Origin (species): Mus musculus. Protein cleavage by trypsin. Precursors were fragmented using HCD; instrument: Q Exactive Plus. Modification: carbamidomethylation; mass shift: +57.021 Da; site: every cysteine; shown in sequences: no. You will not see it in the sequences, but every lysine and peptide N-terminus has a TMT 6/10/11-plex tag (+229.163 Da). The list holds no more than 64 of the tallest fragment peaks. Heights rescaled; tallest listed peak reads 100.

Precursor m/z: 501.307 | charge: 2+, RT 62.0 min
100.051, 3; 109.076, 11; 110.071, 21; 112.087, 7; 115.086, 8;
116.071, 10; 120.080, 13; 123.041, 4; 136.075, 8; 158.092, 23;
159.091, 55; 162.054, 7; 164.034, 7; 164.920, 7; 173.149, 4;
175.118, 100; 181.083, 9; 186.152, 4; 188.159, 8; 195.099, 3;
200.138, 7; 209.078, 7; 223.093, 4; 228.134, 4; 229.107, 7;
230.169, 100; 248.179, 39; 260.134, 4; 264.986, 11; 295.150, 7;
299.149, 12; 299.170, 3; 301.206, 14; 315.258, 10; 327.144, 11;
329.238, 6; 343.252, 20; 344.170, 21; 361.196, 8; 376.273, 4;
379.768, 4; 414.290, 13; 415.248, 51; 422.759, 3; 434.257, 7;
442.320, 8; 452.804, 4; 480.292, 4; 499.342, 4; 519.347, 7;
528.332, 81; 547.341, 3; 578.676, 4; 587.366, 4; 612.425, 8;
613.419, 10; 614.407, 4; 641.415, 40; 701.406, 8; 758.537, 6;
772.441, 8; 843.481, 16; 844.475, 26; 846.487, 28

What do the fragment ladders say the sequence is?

The precursor has m/z 501.307 and charge 2+, which gives a neutral mass of 1000.599 Da.

b ladder, starting at 1.007 for a proton, read from the N-terminus:
b1 343.252: +342.245 = L/I with the terminal +229.16
b2 442.320: +99.068 = V
b3 499.342: +57.022 = G
b5 641.415: +142.073 = a mass that would fit A + A
MH+ less water exceeds the last b ion by 342.18, corresponding to a gap (could be R + W, in either order)

That gives LVG<gap 142.073><gap 342.18>; these steps do not settle the rest. Leu and Ile weigh the same, so both are written L.

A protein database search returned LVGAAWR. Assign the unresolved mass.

142.073: AA, 142.074 by calculation
342.18: WR, 342.180 by calculation
Calculated mass 1000.602 Da; observed 1000.599 Da.

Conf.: probable
Peak annotations: {"imm. R-NH3": 112.09, "y1-NH3": 158.09, "imm. W": 159.09, "y1": 175.12, "internal VGA": 228.13, "intact tag": 230.17, "internal VGAA": 299.17, "a1": 315.26, "b1": 343.25, "y2-NH3": 344.17, "y2": 361.20, "b2": 442.32, "b3": 499.34, "a5": 613.42, "b5": 641.42}